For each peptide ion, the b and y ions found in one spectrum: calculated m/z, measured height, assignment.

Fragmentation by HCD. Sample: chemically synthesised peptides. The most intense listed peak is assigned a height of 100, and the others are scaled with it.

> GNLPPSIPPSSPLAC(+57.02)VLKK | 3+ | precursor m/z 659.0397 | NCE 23
147.113 [1](y1) 172.072 [24](b2) 285.156 [18](b3) 382.208 [4](b4) 464.786 [2](y8^2)
508.302 [1](y9^2) 600.344 [1](y11^2) 648.871 [20](y12^2) 679.377 [3](b7) 705.413 [2](y13^2)
748.929 [1](y14^2) 797.455 [32](y15^2) 845.982 [100](y16^2) 902.524 [1](y17^2) 928.565 [1](y8)
1199.682 [1](y11) 1296.734 [2](y12)

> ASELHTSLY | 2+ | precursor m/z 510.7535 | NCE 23
159.076 [10](b2) 182.081 [100](y1) 288.119 [2](b3) 295.165 [12](y2) 363.674 [4](b7^2)
420.217 [5](b8^2) 431.719 [2](y7^2) 475.235 [3](y8^2) 483.245 [2](y4) 538.262 [5](b5)
620.304 [4](y5) 639.310 [4](b6) 726.342 [22](b7) 733.388 [7](y6) 839.426 [70](b8)
862.430 [20](y7) 949.463 [8](y8)

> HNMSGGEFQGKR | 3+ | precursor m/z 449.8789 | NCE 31
175.119 [37](y1) 180.621 [1](y3^2) 244.651 [4](y4^2) 252.109 [39](b2) 292.616 [2](b6^2)
303.214 [5](y2) 318.185 [25](y5^2) 360.235 [100](y3) 382.706 [1](y6^2) 383.150 [15](b3)
411.217 [5](y7^2) 439.728 [9](y8^2) 470.182 [11](b4) 483.244 [15](y9^2) 488.294 [82](y4)
527.203 [16](b5) 548.764 [12](y10^2) 584.225 [50](b6) 605.785 [7](y11^2) 635.362 [52](y5)
713.267 [80](b7) 764.405 [7](y6) 821.426 [7](y7) 860.336 [12](b8) 878.448 [19](y8)
965.480 [29](y9)

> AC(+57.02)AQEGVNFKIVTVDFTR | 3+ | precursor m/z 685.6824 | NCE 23
175.119 [6](y1) 232.075 [35](b2) 276.167 [1](y2) 303.112 [10](b3) 431.171 [5](b4)
538.262 [5](y4) 553.258 [1](b10^2) 560.213 [7](b5) 609.800 [7](b11^2) 613.351 [1](y10^2)
637.330 [7](y5) 659.335 [6](b12^2) 670.372 [11](y11^2) 709.858 [6](b13^2) 716.303 [2](b7)
738.378 [23](y6) 748.417 [26](y13^2) 812.938 [25](y14^2) 837.446 [10](y7) 876.968 [32](y15^2)
912.486 [100](y16^2) 950.531 [6](y8) 977.415 [2](b9)

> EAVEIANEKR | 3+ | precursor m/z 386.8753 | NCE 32
175.119 [21](y1) 201.087 [7](b2) 216.632 [1](y3^2) 273.653 [14](y4^2) 300.155 [3](b3)
303.214 [33](y2) 309.172 [49](y5^2) 365.714 [32](y6^2) 429.198 [1](b4) 430.235 [16](y7^2)
432.257 [20](y3) 479.769 [4](y8^2) 546.299 [42](y4) 617.337 [100](y5) 730.421 [23](y6)
859.463 [10](y7)

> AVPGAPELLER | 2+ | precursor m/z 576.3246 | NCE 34
171.113 [6](b2) 175.119 [7](y1) 304.162 [3](y2) 325.187 [1](b4) 378.716 [26](y6^2)
396.224 [1](b5) 414.235 [5](y7^2) 417.246 [5](y3) 491.272 [70](y9^2) 530.330 [13](y4)
659.372 [8](y5) 756.425 [100](y6) 827.462 [18](y7) 884.484 [54](y8) 981.536 [33](y9)

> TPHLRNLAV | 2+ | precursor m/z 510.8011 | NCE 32
118.086 [6](y1) 189.123 [5](y2) 199.108 [8](b2) 302.207 [1](y3) 303.180 [1](b5^2)
336.167 [5](b3) 360.201 [5](b6^2) 411.751 [100](y7^2) 416.250 [5](y4) 416.743 [16](b7^2)
449.251 [1](b4) 452.262 [12](b8^2) 460.277 [22](y8^2) 572.352 [13](y5) 605.352 [1](b5)
685.436 [30](y6) 719.395 [3](b6) 822.494 [27](y7) 832.479 [3](b7) 903.516 [2](b8)
919.547 [2](y8)

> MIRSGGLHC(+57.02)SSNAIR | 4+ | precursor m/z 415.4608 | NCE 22
144.605 [1](y2^2) 175.119 [14](y1) 180.124 [9](y3^2) 237.145 [2](y4^2) 245.132 [1](b2)
288.203 [40](y2) 338.165 [5](b9^3) 359.240 [45](y3) 367.176 [7](b10^3) 396.187 [4](b11^3)
426.729 [7](b8^2) 434.201 [4](b12^3) 457.880 [2](b13^3) 472.237 [20](y13^3) 473.283 [30](y4)
506.744 [6](b9^2) 509.932 [100](y14^3) 550.260 [14](b10^2) 560.315 [8](y5) 586.285 [4](y11^2)
593.776 [22](b11^2) 647.347 [7](y6) 650.798 [34](b12^2) 686.316 [5](b13^2) 715.392 [6](b7)
807.378 [3](y7) 852.451 [1](b8)

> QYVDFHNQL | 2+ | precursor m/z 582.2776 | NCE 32
132.102 [18](y1) 292.129 [30](b2) 452.701 [31](b7^2) 511.262 [51](y4) 658.331 [42](y5)
773.358 [100](y6) 872.426 [58](y7) 904.395 [31](b7)

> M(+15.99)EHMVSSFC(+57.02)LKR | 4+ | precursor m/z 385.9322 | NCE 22
175.119 [5](y1) 207.576 [1](b3^2) 270.815 [1](y6^3) 273.096 [1](b4^2) 288.668 [2](y4^2)
299.825 [3](y7^3) 303.214 [2](y2) 322.630 [1](b5^2) 332.848 [1](y8^3) 362.202 [12](y5^2)
376.528 [2](y9^3) 405.718 [28](y6^2) 414.144 [7](b3) 416.298 [4](y3) 422.214 [4](y10^3)
449.234 [100](y7^2) 465.229 [6](y11^3) 483.196 [1](b8^2) 498.768 [16](y8^2) 545.185 [4](b4)
564.289 [4](y9^2) 576.329 [7](y4) 644.253 [1](b5) 723.397 [3](y5) 810.429 [1](y6)
897.461 [2](y7)

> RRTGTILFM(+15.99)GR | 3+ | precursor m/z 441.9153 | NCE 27
157.108 [12](b2^2) 175.119 [34](y1) 232.140 [18](y2) 236.143 [10](b4^2) 263.626 [13](y4^2)
286.667 [32](b5^2) 320.168 [23](y5^2) 343.209 [28](b6^2) 379.176 [15](y3) 399.751 [51](b7^2)
427.234 [100](y7^2) 473.285 [53](b8^2) 526.244 [95](y4) 546.803 [56](b9^2) 575.313 [69](b10^2)
584.319 [41](y10^2) 639.328 [63](y5) 752.412 [12](y6)